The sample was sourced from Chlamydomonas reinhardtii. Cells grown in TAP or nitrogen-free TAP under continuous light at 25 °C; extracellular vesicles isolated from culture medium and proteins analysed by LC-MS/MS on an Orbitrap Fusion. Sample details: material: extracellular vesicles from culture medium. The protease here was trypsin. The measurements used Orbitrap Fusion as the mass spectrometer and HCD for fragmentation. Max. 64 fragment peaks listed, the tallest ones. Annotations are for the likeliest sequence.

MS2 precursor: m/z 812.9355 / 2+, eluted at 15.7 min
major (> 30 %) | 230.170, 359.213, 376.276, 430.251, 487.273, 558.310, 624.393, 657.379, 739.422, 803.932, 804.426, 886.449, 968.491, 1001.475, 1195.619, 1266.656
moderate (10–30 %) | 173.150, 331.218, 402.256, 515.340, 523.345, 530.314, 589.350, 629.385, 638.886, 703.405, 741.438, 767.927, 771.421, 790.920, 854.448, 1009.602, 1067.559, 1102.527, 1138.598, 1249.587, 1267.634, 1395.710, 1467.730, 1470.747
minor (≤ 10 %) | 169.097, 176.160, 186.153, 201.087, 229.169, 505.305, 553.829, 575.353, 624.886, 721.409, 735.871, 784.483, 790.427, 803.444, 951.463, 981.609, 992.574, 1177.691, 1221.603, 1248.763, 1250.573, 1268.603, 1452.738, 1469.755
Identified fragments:
intact tag 230.170
a1 331.218
b1 359.213
y1 376.276
a2 402.256
b2 430.251
b3 487.273
y2 523.345
a4 530.314
b4 558.310
y3 624.393
a5 629.385
b5 657.379
y4-H2O 721.409
y4 739.422
b6 771.421
prec-H2O++ 803.932
prec-NH3++ 804.426
y5 854.448
b7 886.449
y6-NH3 951.463
y6 968.491
b8 1001.475
y7 1067.559
b9 1102.527
y8 1138.598
y9 1195.619
a10 1221.603
b10 1249.587
y10 1266.656
Putative peptide: (tmt)-EAGAVNDDTFK(tmt)
Estimated probability: 0.99
Error: +3.4 ppm | Intensity explained: 77% | Protein: Thioredoxin M-type, chloroplastic (TRXM, P23400) | Location: 35-45 | Species: Chlamydomonas reinhardtii | Specificity: one end was not made by the enzyme | Order taken from the database: none